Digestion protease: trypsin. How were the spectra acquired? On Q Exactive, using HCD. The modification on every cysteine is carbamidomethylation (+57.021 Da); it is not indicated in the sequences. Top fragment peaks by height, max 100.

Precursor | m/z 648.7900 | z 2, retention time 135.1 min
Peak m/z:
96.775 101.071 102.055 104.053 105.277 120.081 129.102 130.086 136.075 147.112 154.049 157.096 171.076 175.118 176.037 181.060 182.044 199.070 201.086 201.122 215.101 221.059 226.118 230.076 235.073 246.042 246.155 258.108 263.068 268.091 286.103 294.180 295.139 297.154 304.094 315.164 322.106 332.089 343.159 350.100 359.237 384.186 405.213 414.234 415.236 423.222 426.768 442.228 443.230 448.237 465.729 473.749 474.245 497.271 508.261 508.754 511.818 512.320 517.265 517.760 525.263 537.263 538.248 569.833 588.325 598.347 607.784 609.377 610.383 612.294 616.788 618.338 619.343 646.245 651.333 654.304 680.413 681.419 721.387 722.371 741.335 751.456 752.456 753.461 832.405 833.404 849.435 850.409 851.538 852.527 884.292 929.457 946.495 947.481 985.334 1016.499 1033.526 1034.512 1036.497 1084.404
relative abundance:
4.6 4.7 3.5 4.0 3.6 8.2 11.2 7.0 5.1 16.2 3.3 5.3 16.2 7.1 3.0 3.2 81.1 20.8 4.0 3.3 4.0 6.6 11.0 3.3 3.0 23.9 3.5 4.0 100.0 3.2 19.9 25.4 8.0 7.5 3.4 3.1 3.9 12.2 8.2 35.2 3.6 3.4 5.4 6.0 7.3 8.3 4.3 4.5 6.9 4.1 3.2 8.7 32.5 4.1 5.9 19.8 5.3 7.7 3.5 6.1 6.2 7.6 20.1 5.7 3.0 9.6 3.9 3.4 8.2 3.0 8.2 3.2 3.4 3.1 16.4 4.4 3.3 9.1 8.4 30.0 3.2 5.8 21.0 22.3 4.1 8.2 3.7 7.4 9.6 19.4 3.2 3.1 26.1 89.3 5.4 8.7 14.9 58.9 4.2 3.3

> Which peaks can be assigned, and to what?
101.071 imm Q, 102.055 imm E, 104.053 imm M, 120.081 imm F, 129.102 y1-H2O, 130.086 y1-NH3, 147.112 y1, 199.070 b2-CH4SO, 226.118 internal PQ, 235.073 a2, 263.068 b2, 286.103 b3-CH4SO, 294.180 y2, 297.154 internal PQA, 322.106 a3, 332.089 b3-H2O, 350.100 b3, 384.186 internal SPQA, 405.213 y3-H2O, 423.222 y3, 465.729 y8-NH3²⁺, 474.245 y8²⁺, 508.754 y9-H2O²⁺, 517.760 y9²⁺, 525.263 internal PQALN[Deamidated], 538.248 y4, 616.788 p-CH4SO²⁺, 646.245 b6, 651.333 y5, 654.304 internal PQALN[Deamidated]E, 722.371 y6, 833.404 y7-NH3, 947.481 y8, 1016.499 y9-H2O, 1034.512 y9

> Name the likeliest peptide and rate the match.
- DM[Oxidation]SPQALN[Deamidated]EFK (confidence 99%)

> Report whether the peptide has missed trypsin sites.
No missed cleavages.

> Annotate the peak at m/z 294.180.
The ion y2 accounts for m/z 294.180: the last 2 residues (FK), charge 1+.